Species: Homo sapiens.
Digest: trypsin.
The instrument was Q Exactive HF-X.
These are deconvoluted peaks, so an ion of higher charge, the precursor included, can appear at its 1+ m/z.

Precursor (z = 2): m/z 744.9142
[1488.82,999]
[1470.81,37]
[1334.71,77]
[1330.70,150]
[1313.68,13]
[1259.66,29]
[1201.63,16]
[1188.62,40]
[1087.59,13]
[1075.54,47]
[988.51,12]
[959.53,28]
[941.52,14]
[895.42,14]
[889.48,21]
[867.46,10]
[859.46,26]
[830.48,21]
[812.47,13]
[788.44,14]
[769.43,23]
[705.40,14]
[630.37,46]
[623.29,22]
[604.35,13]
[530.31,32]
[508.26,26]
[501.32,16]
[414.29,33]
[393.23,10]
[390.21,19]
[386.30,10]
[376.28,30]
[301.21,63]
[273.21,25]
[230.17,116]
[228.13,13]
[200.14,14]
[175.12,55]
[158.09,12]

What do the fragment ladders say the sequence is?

At charge 2+, a precursor m/z of 744.9142 gives a neutral mass of 1487.814 Da.

y-ion series, C-terminus onward, starting at 19.018 (water plus a proton):
y1 175.12: +156.10 = R
y 530.31: +355.19 = a stretch of undetermined residues
y 859.46: +329.15 = a stretch of undetermined residues
y 988.51: +129.05 = E
y 1075.54: +87.03 = S
y 1188.62: +113.08 = L/I
MH+ - last y ion: 300.20 = A with the terminal +229.16

From the N-terminus, the b series, with one proton (1.007) as its origin:
b1 301.21: +300.20 = A with the terminal +229.16
b2 414.29: +113.08 = L/I
b3 501.32: +87.03 = S
b4 630.37: +129.05 = E
b6 830.48: +200.11 = a gap (could be L/I + S, or T + V, in either order)
b7 959.53: +129.05 = E
b8 1087.59: +128.06 = Q
b9 1201.63: +114.04 = N
Last b ion to MH+ minus water: 269.18 = a gap (could be L/I + R, in either order)

Given the precursor mass, the b ion at 1201.63 and the y ion at 175.12 break bonds that are 113.08 apart: L/I

Together the steps give (tmt)-ALSE[200.11]EQNLR, with each open stretch written as its mass. Leu and Ile weigh the same, so both are written L.

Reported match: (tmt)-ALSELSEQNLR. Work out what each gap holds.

200.11 Da is LS, whose residues add up to 200.116.
Its calculated mass is 1487.815 Da, and the precursor gives 1487.814.

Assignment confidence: 0.99
Peak identities: 158.09 is y1-NH3, 175.12 is y1, 230.17 is whole tag, 273.21 is a1, 301.21 is b1, 386.30 is a2, 414.29 is b2, 501.32 is b3, 530.31 is y4, 630.37 is b4, 812.47 is b6-H2O, 830.48 is b6, 859.46 is y7, 941.52 is b7-H2O, 959.53 is b7, 988.51 is y8, 1075.54 is y9, 1087.59 is b8, 1188.62 is y10, 1201.63 is b9, 1488.82 is parent